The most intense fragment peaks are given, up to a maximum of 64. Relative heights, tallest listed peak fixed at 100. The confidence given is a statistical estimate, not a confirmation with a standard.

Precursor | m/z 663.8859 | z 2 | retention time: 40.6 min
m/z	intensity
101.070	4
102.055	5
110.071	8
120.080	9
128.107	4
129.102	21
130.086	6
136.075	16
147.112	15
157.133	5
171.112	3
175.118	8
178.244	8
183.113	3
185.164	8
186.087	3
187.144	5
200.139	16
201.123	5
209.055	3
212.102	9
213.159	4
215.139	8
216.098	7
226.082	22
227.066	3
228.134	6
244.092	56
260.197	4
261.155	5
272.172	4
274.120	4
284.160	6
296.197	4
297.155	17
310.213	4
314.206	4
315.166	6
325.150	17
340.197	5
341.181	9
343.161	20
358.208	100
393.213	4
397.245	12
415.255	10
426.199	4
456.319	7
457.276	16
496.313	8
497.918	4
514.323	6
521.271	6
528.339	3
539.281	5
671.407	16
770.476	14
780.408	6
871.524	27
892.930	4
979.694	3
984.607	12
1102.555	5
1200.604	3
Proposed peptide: ENVLTVTIVPNK (0.99)
PTMs: none
Calculated mass: 1325.7555 Da
Precursor error: +1.3 ppm
Matched intensity: 69%
Residues the ladder does not order: E1-N2, T7-I8
Identified fragments: 147.112 is y1 +K | 261.155 is y2 +N | 358.208 is y3 +P | 457.276 is y4 +V | 671.407 is y6 +TI | 770.476 is y7 +V | 871.524 is y8 +T | 984.607 is y9 +L | 244.092 is b2 +EN | 343.161 is b3 +V | 129.102 is y1-H2O | 130.086 is y1-NH3 | 340.197 is y3-H2O | 341.181 is y3-NH3 | 226.082 is b2-H2O | 227.066 is b2-NH3 | 325.150 is b3-H2O | 539.281 is b5-H2O | 102.055 is a1 | 216.098 is a2 | 315.166 is a3 | 183.113 is internal TV-H2O | 185.164 is internal VL-CO | 187.144 is internal LT-CO | 201.123 is internal TV | 212.102 is internal PN | 213.159 is internal VL | 215.139 is internal LT | 296.197 is internal VLT-H2O | 310.213 is internal IVP | 314.206 is internal VLT | 415.255 is internal LTVT

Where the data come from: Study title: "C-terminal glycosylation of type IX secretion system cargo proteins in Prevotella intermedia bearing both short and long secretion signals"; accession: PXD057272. Origin (species): Prevotella intermedia ATCC 25611 = DSM 20706. Experimental condition: strain: ATCC 25611; medium: brain-heart infusion and tryptic soy broth with hemin, vitamin K and cysteine; time: 24 h growth. Cleavage enzyme: trypsin. The measurements were made on Orbitrap Fusion Lumos.